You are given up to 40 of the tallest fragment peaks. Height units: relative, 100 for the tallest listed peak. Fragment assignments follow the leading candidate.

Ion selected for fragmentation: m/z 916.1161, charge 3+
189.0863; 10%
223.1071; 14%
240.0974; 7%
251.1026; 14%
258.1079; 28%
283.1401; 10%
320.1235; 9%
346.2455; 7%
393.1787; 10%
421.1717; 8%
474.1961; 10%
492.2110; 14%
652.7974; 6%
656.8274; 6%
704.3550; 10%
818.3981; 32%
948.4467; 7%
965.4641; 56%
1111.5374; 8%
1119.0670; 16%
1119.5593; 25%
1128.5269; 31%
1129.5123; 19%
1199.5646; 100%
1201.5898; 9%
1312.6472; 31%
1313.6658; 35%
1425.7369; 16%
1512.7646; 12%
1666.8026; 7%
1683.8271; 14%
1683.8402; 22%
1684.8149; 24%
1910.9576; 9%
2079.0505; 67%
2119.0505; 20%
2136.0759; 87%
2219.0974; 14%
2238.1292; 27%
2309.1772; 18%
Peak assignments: 1199.5646 (y10) | 2136.0759 (y20) | 2079.0505 (y19) | 965.4641 (y8) | 818.3981 (y7) | 1312.6472 (y11) | 1128.5269 (y9) | 258.1079 (b3-H2O) | 1119.5593 (y21 2+ 13C) | 2119.0505 (y20-NH3) | 1425.7369 (y12) | 1119.0670 (y21 2+) | 492.2110 (b5-H2O) | 1683.8271 (y15) | 223.1071 (int. SY-CO) | 2219.0974 (y21-H2O) | 251.1026 (int. SY) | 1512.7646 (y13) | 189.0863 (b2) | 393.1787 (int. YATG) | 283.1401 (int. PAN) | 704.3550 (y6) | 1910.9576 (y17) | 421.1717 (b4-H2O) | 1666.8026 (y15-NH3) | 346.2455 (y3) | 948.4467 (y8-NH3) | 656.8274 (y11 2+)
What it could be: {"TSSYATGPANLGNSLIAYFNENDAKK": "high"}
Modifications: none
Calculated monoisotopic mass: 2745.3246 Da
Precursor mass error: +0.7 ppm
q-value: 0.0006
Protein match: Dipeptidyl-peptidase (Fjoh_0416, A5FMW8)
Organism: Flavobacterium johnsoniae
Stretches of unproven order: T1-S2, S3-A5, P8-A9, N10-L11, G12-N13, E21-D23, A24-K26

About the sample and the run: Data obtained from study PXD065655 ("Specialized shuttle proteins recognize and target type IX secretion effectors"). Organism(s): Flavobacterium johnsoniae. Experimental condition: strain: CJ1827 (streptomycin-resistant derivative of ATCC 17061); material: cell lysate; medium: Casitone Yeast Extract (CYE); extract: anti-GFP co-immunoprecipitation after DSSO cross-linking. Protease for the digest: trypsin. Analysis was carried out on Q Exactive Plus. Fragment peaks have been charge-reduced to 1+ wherever their charge could be determined.